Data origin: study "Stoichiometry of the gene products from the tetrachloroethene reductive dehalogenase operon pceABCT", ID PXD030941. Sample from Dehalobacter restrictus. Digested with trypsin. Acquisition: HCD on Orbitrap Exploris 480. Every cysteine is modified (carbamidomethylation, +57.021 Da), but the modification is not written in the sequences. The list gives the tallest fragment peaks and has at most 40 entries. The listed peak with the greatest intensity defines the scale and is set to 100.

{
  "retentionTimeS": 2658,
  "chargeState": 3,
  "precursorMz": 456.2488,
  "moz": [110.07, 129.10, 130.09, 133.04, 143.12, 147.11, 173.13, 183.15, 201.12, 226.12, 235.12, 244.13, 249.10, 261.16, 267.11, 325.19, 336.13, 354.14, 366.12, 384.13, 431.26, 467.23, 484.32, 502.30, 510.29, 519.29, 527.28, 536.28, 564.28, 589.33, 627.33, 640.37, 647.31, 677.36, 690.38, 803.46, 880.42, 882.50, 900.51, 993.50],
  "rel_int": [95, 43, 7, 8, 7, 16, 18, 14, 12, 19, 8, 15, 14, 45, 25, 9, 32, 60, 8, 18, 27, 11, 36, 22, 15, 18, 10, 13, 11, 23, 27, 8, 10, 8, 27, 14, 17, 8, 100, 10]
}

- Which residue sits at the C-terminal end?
  The residue is lysine (K).

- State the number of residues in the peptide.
  It has 13 residues.

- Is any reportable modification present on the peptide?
  No, none to report.

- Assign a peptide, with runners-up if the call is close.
  LSEHPLTSAGINK
Probability: 99%

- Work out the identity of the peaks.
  [(110.07, "immonium H"), (129.10, "y1-H2O+"), (130.09, "y1-NH3+"), (147.11, "y1+"), (173.13, "a2+"), (201.12, "b2+"), (235.12, "internal-HP"), (244.13, "y2-NH3+"), (249.10, "internal-EH-H2O"), (261.16, "y2+"), (267.11, "internal-EH"), (336.13, "internal-SEH-H2O"), (354.14, "internal-SEH"), (431.26, "y4+"), (467.23, "b4+"), (502.30, "y5+"), (510.29, "y10-H2O++"), (519.29, "y10++"), (527.28, "internal-PLTSAG"), (536.28, "a5+"), (564.28, "b5+"), (589.33, "y6+"), (627.33, "y12++"), (677.36, "b6+"), (690.38, "y7+"), (803.46, "y8+"), (882.50, "y9-H2O+"), (900.51, "y9+"), (993.50, "b10+")]